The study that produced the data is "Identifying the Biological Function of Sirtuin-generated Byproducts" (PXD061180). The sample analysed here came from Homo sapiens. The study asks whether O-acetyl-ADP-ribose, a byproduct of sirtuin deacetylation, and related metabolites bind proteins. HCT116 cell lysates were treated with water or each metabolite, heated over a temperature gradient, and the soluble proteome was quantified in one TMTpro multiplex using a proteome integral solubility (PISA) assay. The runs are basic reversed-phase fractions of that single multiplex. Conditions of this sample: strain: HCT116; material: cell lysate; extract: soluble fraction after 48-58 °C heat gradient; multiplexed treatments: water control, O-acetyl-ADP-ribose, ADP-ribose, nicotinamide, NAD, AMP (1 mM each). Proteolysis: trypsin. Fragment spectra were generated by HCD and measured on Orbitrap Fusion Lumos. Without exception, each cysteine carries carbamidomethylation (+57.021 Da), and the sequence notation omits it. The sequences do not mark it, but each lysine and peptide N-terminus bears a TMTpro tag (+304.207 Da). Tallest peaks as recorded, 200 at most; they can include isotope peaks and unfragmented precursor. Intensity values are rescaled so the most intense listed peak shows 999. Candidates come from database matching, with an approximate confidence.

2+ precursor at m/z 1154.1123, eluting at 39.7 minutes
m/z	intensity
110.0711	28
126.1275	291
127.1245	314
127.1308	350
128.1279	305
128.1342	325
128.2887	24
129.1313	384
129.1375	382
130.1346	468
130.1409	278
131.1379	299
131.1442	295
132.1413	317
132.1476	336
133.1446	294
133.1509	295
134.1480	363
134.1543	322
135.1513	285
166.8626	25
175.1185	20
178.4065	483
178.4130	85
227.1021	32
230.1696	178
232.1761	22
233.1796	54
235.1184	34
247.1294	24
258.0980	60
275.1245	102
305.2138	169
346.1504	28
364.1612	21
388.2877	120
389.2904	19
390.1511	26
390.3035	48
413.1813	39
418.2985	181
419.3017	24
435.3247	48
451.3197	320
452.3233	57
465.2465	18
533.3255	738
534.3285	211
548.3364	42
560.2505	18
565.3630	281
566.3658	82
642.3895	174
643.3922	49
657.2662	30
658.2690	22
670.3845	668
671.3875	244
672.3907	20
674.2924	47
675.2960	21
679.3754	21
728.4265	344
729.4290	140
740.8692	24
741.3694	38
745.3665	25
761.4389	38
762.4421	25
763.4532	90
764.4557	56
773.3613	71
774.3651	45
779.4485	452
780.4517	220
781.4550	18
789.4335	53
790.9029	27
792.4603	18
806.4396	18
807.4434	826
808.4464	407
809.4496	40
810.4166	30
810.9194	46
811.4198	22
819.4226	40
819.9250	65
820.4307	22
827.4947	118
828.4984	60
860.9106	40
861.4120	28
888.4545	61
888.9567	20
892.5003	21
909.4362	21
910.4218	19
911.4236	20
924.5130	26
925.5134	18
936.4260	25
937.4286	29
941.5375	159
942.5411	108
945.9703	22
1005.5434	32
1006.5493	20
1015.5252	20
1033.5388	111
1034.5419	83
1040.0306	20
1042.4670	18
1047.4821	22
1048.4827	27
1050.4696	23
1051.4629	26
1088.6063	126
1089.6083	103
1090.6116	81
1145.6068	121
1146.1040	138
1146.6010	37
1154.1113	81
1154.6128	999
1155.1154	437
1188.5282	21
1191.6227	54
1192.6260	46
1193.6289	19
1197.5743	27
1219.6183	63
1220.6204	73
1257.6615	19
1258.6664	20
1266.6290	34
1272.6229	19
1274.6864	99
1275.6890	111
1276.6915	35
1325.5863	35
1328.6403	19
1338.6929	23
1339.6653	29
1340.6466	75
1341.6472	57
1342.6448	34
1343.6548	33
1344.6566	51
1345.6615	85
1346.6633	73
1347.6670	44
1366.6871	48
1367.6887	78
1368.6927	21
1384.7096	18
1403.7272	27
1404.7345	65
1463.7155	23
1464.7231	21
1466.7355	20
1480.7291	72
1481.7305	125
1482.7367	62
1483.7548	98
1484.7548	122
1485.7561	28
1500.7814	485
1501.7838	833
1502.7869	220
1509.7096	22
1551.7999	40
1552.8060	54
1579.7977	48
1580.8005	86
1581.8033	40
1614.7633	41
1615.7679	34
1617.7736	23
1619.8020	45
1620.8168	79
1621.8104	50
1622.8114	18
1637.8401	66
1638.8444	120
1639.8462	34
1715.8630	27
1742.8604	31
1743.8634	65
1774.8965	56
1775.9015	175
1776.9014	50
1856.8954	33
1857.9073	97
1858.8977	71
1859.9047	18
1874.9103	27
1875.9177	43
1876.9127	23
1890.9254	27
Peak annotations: immonium H at 110.07; reporter ion at 126.13; reporter ion at 127.12; reporter ion at 127.13; reporter ion at 128.13; reporter ion at 128.13; reporter ion at 129.13; reporter ion at 129.14; reporter ion at 130.13; reporter ion at 130.14; reporter ion at 131.14; reporter ion at 131.14; reporter ion at 132.14; reporter ion at 132.15; reporter ion at 133.14; reporter ion at 133.15; reporter ion at 134.15; reporter ion at 134.15; reporter ion at 135.15; int PE at 227.10; int HP at 235.12; int HH-CO at 247.13; int HH at 275.12; tag ion at 305.21; int HPE-H2O at 346.15; int HPE at 364.16; int DHH at 390.15; a1 at 390.30; int PEW at 413.18; b1 at 418.30; b1 13C at 419.30; y1 at 451.32; y1 13C at 452.32; b2 at 533.33; b2 13C at 534.33; y2-NH3 at 548.34; int PEWF at 560.25; y2 at 565.36; y2 13C at 566.37; a3 at 642.39; a3 13C at 643.39; b3 at 670.38; b3 13C at 671.39; b3 13C2 at 672.39; int PEWFN at 674.29; int PEWFN 13C at 675.30; y3 at 728.43; y3 13C at 729.43; b9 2+ at 740.87; b9 2+ 13C at 741.37; int PEWFNV at 773.36; int PEWFNV 13C at 774.37; a4 at 779.45; a4 13C at 780.45; a4 13C2 at 781.46; b4-H2O at 789.43; b4 at 807.44; b4 13C at 808.45; b4 13C2 at 809.45; y10-H2O 2+ at 810.42; y10-H2O 2+ 13C at 810.92; y10-H2O 2+ 13C2 at 811.42; y10 2+ at 819.42; y10 2+ 13C at 819.93; y10 2+ 13C2 at 820.43; y4 at 827.49; y4 13C at 828.50; y5-NH3 at 924.51; y5-NH3 13C at 925.51; y5 at 941.54; y5 13C at 942.54; a6 at 1005.54; a6 13C at 1006.55; b6-H2O at 1015.53; b6 at 1033.54; b6 13C at 1034.54; y6 at 1088.61; y6 13C at 1089.61; y6 13C2 at 1090.61; precursor-NH3 2+ at 1145.61; precursor-NH3 2+ 13C at 1146.10; precursor-NH3 2+ 13C2 at 1146.60; precursor 2+ at 1154.11; a7 at 1191.62; a7 13C at 1192.63; a7 13C2 at 1193.63; b7 at 1219.62; b7 13C at 1220.62; y7-NH3 at 1257.66; y7-NH3 13C at 1258.67; y7 at 1274.69; y7 13C at 1275.69; y7 13C2 at 1276.69; a8 at 1338.69; b8 at 1366.69; b8 13C at 1367.69; b8 13C2 at 1368.69; y8 at 1403.73; b9-NH3 at 1463.72; b9-NH3 13C at 1464.72; b9 at 1480.73; b9 13C at 1481.73; b9 13C2 at 1482.74; y9-NH3 at 1483.75; y9-NH3 13C at 1484.75; y9-NH3 13C2 at 1485.76; y9 at 1500.78; y9 13C at 1501.78; y9 13C2 at 1502.79; a10 at 1551.80; a10 13C at 1552.81; b10 at 1579.80; b10 13C at 1580.80; b10 13C2 at 1581.80; y10-NH3 at 1620.82; y10-NH3 13C at 1621.81; y10-NH3 13C2 at 1622.81; y10 at 1637.84; y10 13C at 1638.84; y10 13C2 at 1639.85; b11 at 1742.86; y11 at 1774.90; b12 at 1856.90
What it could be:
#1 LDHHPEWFNVYNK - confident
PTMs: only the fixed ones
Mass error: +0.3 ppm
Share of listed intensity explained: 78%
Bond coverage: 12 of 12
Neutral mass: 2306.210 Da